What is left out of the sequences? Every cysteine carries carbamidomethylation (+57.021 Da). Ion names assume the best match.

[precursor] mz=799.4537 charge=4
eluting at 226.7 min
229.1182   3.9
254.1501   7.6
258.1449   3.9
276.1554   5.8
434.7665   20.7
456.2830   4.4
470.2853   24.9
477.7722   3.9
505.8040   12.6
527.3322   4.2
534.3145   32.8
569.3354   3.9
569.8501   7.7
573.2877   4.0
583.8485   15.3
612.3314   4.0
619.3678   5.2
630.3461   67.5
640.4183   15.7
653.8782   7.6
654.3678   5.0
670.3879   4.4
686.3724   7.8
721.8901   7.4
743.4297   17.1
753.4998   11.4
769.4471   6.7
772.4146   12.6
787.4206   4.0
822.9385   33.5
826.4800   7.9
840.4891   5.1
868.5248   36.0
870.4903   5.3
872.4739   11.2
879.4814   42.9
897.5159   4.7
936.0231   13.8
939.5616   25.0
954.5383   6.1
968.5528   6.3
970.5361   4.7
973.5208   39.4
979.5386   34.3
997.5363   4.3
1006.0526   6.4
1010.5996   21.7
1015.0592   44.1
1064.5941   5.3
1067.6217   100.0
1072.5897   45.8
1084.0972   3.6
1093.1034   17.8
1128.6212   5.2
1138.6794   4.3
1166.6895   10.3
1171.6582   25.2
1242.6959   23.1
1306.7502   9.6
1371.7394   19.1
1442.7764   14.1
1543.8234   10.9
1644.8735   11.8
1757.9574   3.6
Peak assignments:
276.1554	y_2
630.3461	y_5
743.4297	y_6
872.4739	y_7
973.5208	y_8
1072.5897	y_9
1171.6582	y_10
1242.6959	y_11
1371.7394	y_12
686.3724	y_12++
1442.7764	y_13
721.8901	y_13++
1543.8234	y_14
772.4146	y_14++
1644.8735	y_15
822.9385	y_15++
1757.9574	y_16
879.4814	y_16++
936.0231	y_17++
979.5386	y_18++
1015.0592	y_19++
1064.5941	y_20++
1093.1034	y_21++
1128.6212	y_22++
527.3322	b_5
640.4183	b_6
753.4998	b_7
868.5248	b_8
434.7665	b_8++
939.5616	b_9
470.2853	b_9++
1010.5996	b_10
505.8040	b_10++
1067.6217	b_11
534.3145	b_11++
1166.6895	b_12
583.8485	b_12++
619.3678	b_13++
258.1449	y_2-H2O
612.3314	y_5-H2O
970.5361	y_18-H2O++
1006.0526	y_19-H2O++
1084.0972	y_21-H2O++
1306.7502	b_14-H2O
653.8782	b_14-H2O++
654.3678	b_14-NH3++
229.1182	int(LD)
Assignment: VVRTALLDAAGVASLLTTAEAVVTEIPKEEK (secure, 99%)
Formula: C141H244N36O47; Monoisotopic mass: 3193.7810 Da; Bond coverage: 23 of 30; From protein: 60 kDa heat shock protein, mitochondrial (Hspd1, P63038); Species: Mus musculus; Order not fixed by the main ion series: V1-A5, P27-E29, E30-K31

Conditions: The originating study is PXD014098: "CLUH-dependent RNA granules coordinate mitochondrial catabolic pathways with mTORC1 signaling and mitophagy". Biological source: Mus musculus. The sample: material: primary hepatocytes; genotype: liver-specific Cluh knockout. Proteolysis: trypsin. Acquisition details: instrument Q Exactive, fragmentation HCD.